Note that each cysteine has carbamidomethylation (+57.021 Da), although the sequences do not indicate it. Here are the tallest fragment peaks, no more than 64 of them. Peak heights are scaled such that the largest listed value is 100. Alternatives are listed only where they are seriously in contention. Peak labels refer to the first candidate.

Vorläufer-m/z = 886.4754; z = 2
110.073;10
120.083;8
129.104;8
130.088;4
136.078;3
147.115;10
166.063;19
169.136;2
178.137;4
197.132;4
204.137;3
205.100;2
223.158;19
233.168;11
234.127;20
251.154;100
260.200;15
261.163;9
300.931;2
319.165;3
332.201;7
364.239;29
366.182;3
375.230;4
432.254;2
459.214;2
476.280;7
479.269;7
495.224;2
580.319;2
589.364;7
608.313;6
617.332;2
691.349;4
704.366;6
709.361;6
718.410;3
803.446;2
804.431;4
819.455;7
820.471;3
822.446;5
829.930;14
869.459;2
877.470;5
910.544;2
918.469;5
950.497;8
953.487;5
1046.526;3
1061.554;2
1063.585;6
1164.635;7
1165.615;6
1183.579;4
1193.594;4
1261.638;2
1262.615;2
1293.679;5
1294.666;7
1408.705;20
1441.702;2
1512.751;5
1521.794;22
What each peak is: {"110.07": "immonium H", "129.10": "y1-H2O", "130.09": "y1-NH3", "147.12": "y1", "223.16": "a2", "251.15": "b2", "260.20": "y2", "364.24": "b3", "366.18": "internal-HID", "375.23": "y3", "459.21": "internal-IDET", "476.28": "y4", "479.27": "b4", "495.22": "internal-HIDE", "580.32": "a5", "589.36": "y5", "608.31": "b5", "691.35": "b6-H2O", "709.36": "b6", "718.41": "y6", "804.43": "b7-H2O", "819.46": "y7", "822.45": "b7", "829.93": "y14 2+", "877.47": "precursor-H2O 2+", "950.50": "y8", "953.49": "b8", "1063.59": "y9", "1164.64": "y10", "1183.58": "b10", "1293.68": "y11", "1408.71": "y12", "1512.75": "b13", "1521.79": "y13"}
Plausible peptides:
1) LHIDETLMTELTDIK (0.99)
Modified residues: none | Chemical formula: C77H130N18O27S | Precursor mass error: +16.3 ppm | Cleavages seen: 14 of 14 | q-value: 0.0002

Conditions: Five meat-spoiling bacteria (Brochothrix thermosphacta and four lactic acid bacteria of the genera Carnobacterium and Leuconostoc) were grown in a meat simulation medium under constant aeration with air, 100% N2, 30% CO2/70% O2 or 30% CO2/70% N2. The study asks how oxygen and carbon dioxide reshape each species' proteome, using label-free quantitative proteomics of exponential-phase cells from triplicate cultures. The sample: material: bacterial cells; medium: meat simulation medium; time: exponential growth phase. The sample was digested using trypsin. MS/MS on Q Exactive HF-X, fragmentation by HCD.